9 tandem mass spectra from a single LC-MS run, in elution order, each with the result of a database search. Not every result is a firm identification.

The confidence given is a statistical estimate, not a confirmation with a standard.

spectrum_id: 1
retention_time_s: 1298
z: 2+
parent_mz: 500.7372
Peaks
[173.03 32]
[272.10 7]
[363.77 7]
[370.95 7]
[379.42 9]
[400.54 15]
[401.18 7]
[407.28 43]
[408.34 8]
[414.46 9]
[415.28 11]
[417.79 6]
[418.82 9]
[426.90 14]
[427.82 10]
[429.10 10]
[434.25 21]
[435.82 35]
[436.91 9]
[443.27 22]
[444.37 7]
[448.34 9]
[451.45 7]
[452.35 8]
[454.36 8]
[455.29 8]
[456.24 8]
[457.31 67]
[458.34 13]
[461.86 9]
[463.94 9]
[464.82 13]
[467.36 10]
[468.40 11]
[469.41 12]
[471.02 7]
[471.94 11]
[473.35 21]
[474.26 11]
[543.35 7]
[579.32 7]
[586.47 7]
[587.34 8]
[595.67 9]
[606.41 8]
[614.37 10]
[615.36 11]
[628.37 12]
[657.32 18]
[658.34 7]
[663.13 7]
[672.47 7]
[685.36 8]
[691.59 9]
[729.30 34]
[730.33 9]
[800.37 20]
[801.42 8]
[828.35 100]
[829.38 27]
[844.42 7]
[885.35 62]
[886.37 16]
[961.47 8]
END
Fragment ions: {"456.24": "y4", "457.31": "y9++", "543.35": "y5", "729.30": "b8", "730.33": "b8 M+1"}
Interpretation: SPGTDSPSPR
Confidence: very weak, 30%
Lower-ranked matches: EQEEAAAPR (very weak, 20%)
The fragments do not clearly separate these candidates.

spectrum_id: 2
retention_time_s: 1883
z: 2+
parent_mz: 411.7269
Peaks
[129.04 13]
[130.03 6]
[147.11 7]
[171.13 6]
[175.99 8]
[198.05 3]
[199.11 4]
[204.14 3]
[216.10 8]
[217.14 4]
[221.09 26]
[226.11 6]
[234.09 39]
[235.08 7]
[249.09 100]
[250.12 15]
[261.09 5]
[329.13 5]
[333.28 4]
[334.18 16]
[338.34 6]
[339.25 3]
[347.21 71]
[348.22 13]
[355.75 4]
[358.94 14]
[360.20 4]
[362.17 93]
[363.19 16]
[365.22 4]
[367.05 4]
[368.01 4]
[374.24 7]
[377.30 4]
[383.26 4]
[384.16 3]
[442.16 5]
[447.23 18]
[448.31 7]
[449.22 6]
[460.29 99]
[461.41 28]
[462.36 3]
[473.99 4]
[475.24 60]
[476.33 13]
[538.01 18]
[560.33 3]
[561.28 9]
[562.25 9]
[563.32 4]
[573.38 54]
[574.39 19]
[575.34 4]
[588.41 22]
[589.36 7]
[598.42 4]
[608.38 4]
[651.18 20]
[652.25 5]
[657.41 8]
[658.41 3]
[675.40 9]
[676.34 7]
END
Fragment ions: {"129.04": "y1-H2O", "147.11": "y1", "235.08": "b2", "261.09": "y2", "374.24": "y3", "449.22": "b4", "475.24": "y4", "476.33": "y4 M+1", "562.25": "b5", "563.32": "b5 M+1", "588.41": "y5", "589.36": "y5 M+1", "657.41": "y6-H2O", "675.40": "y6", "676.34": "b6"}
Interpretation: M[Oxidation]SLTLNK
Confidence: moderate, 80%

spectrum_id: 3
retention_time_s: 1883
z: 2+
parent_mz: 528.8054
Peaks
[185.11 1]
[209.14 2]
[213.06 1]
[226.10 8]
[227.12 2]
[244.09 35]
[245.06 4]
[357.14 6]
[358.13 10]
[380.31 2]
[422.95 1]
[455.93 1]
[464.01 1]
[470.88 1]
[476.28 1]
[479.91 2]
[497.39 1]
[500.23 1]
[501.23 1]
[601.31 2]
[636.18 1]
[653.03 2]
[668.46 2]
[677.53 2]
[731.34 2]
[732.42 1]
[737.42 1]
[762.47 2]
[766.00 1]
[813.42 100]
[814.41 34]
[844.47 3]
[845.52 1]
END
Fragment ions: no ion series assigned
Interpretation: no peptide assigned

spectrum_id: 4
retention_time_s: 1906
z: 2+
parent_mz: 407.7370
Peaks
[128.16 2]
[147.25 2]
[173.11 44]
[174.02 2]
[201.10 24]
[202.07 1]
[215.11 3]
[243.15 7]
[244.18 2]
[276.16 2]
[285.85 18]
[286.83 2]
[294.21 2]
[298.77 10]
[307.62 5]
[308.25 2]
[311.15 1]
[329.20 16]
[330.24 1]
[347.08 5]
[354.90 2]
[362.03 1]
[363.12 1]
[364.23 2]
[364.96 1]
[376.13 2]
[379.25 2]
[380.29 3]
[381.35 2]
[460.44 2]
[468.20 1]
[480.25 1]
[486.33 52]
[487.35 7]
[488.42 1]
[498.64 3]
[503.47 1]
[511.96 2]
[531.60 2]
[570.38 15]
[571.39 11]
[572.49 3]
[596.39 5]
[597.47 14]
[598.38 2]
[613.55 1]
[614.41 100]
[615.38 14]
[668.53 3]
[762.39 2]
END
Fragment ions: {"173.11": "a2", "201.10": "b2", "276.16": "y2", "298.77": "y5-H2O++", "307.62": "y5++", "329.20": "b3", "364.23": "y6++", "486.33": "y4", "487.35": "y4 M+1", "596.39": "y5-H2O", "614.41": "y5", "615.38": "y5 M+1", "668.53": "b6"}
Interpretation: SIQPLEK
Confidence: moderate, 75%

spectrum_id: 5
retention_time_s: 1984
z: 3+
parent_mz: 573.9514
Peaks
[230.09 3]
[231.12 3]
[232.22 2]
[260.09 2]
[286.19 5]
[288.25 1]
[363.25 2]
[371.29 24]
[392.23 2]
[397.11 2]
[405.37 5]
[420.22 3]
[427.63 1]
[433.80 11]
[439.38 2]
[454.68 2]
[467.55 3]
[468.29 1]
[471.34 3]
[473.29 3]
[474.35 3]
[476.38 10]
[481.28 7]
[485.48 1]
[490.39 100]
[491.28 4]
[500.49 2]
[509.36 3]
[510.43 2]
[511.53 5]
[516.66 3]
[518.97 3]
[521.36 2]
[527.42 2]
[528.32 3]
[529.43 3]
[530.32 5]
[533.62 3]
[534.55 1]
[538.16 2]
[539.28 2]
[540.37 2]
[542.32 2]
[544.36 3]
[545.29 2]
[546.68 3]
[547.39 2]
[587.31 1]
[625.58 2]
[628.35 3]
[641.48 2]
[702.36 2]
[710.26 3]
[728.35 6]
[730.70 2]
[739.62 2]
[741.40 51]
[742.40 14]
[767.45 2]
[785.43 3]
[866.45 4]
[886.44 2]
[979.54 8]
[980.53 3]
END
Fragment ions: no ion series assigned
Interpretation: unassigned

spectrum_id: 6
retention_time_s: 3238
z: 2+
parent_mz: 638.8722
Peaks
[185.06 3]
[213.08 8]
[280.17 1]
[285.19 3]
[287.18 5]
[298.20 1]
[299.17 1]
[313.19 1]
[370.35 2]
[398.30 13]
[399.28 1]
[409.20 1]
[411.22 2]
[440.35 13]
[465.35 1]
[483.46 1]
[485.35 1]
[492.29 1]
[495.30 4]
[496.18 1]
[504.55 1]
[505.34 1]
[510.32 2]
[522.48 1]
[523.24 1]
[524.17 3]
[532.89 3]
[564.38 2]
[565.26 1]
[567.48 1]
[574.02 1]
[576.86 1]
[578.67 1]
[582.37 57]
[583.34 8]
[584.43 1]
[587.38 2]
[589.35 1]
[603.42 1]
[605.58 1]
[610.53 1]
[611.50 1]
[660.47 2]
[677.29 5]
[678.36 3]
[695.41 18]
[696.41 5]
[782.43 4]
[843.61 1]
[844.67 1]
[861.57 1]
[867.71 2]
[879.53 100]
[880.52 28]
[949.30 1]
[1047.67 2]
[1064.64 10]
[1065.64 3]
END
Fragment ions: no ion series assigned
Interpretation: no peptide assigned

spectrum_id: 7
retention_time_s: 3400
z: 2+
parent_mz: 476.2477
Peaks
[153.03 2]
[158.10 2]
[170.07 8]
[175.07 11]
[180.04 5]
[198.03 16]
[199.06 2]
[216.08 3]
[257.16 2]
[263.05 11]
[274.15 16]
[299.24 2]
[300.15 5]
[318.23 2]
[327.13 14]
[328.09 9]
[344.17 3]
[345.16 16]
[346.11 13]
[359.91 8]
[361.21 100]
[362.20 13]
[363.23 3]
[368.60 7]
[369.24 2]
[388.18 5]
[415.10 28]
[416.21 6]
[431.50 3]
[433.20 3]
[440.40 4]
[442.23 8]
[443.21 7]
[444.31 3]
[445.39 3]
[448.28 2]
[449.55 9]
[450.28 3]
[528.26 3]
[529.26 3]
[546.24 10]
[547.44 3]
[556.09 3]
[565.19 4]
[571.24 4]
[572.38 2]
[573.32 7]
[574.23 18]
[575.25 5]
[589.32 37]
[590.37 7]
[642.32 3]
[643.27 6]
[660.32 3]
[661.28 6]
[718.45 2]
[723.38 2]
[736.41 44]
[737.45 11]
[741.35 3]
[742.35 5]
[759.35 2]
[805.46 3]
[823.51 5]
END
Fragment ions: {"158.10": "y1-NH3", "175.07": "y1", "198.03": "b2-H2O", "216.08": "b2", "257.16": "y2-NH3", "274.15": "y2", "344.17": "y3-NH3", "345.16": "b3-H2O", "361.21": "y3", "362.20": "y3 M+1", "571.24": "y5-H2O", "573.32": "b5-H2O", "574.23": "b5-NH3", "575.25": "b5-NH3 M+1", "589.32": "y5", "590.37": "y5 M+1", "660.32": "b6-H2O", "661.28": "b6-NH3", "718.45": "y6-H2O", "736.41": "y6", "737.45": "y6 M+1", "759.35": "b7-H2O", "805.46": "y7-H2O", "823.51": "y7"}
Interpretation: QSFDLSVR
Confidence: strong, 95%

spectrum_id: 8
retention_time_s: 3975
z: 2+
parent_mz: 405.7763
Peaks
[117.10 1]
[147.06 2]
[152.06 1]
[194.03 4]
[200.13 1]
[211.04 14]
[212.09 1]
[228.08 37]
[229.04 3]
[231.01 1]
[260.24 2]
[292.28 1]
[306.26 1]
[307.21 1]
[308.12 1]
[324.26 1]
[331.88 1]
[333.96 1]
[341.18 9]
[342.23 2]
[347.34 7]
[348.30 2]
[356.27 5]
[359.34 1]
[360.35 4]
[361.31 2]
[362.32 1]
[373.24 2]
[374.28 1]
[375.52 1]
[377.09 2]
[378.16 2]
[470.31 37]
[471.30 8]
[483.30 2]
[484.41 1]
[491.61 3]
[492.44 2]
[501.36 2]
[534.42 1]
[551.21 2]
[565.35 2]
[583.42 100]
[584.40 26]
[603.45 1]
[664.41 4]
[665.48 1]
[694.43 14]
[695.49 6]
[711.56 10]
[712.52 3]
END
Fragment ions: {"147.06": "y1", "211.04": "b2-NH3", "228.08": "b2", "260.24": "y2", "341.18": "b3", "470.31": "y4", "471.30": "y4 M+1", "551.21": "b5", "583.42": "y5", "584.40": "y5 M+1", "664.41": "b6", "665.48": "b6 M+1", "694.43": "y6-NH3", "695.49": "y6-NH3 M+1", "711.56": "y6", "712.52": "y6 M+1"}
Interpretation: VQIPILK
Confidence: strong, 90%

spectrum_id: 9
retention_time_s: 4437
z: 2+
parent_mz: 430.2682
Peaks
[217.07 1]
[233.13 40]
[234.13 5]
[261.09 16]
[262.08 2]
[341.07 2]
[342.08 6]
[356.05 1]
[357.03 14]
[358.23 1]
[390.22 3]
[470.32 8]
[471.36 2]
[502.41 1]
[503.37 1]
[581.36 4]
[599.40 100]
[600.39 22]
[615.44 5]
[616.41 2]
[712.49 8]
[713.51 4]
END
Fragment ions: {"233.13": "a2", "261.09": "b2", "357.03": "y6++", "581.36": "y5-H2O", "599.40": "y5", "600.39": "b5", "712.49": "y6"}
Interpretation: FIPLEIK
Confidence: very weak, 35%
Lower-ranked matches: FPLILEK (very weak, 20%)
The fragments do not clearly separate these candidates.

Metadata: Proteolytic enzyme: trypsin. MS instrument: LTQ Orbitrap Velos | fragmentation: CID. Low-resolution MS/MS; allow 0.5 m/z on fragment masses.